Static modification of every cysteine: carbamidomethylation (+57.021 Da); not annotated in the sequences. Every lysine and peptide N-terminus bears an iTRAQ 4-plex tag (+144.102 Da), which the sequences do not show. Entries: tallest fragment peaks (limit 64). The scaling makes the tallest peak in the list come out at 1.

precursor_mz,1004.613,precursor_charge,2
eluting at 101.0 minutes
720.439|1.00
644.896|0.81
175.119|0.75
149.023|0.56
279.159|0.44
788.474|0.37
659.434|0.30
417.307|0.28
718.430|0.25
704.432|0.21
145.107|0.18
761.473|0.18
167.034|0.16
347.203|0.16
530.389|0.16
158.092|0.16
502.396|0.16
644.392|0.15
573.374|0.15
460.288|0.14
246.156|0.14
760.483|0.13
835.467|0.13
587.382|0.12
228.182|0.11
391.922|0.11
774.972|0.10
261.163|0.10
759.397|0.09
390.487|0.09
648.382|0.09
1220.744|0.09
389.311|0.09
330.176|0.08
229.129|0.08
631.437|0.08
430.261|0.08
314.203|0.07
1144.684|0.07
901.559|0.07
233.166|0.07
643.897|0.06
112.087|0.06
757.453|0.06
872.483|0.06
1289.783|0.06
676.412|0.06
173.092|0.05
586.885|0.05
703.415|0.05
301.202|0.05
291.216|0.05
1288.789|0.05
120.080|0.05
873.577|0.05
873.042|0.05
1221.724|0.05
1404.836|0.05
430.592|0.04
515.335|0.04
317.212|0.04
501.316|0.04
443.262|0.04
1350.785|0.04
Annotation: 175.119: y1; 246.156: y2; 347.203: y3; 460.288: y4; 573.374: y5; 720.439: y6; 835.467: y7; 1220.744: y9; 417.307: b1; 530.389: b2; 659.434: b3; 788.474: b4; 901.559: b5; 587.382: b6^2; 1288.789: b7; 644.896: b7^2; 718.430: b8^2; 774.972: b9^2; 158.092: y1-NH3; 229.129: y2-NH3; 330.176: y3-NH3; 443.262: y4-NH3; 703.415: y6-NH3; 389.311: a1; 502.396: a2; 631.437: a3; 760.483: a4; 173.092: internal TA; 501.316: internal IKD; 515.335: internal EIK; 648.382: internal IKDF; 112.087: imm R-NH3; 120.080: imm F; 145.107: cleaved tag; 1289.783: b7 isotope
Peptide call: KIEEIKDFLLTAR [very high, 99%]
Mods: only the fixed ones; Formula: C84[13C]9H158N21[15N]3O24; Calculated monoisotopic mass: 2007.2094 Da; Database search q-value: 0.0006; Source protein: Large ribosomal subunit protein eL38 (RPL38, P63173); Position in protein: 4-16; Order not shown by the fragments: none

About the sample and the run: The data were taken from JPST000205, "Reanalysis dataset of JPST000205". Species of origin: Homo sapiens. The sample: strain: HCT116; material: cells; health: colorectal cancer; itraq mix: metastatic clone (116, 117) vs non-metastatic parent clone (114, 115). Protease used: trypsin. Measured on LTQ Orbitrap Velos.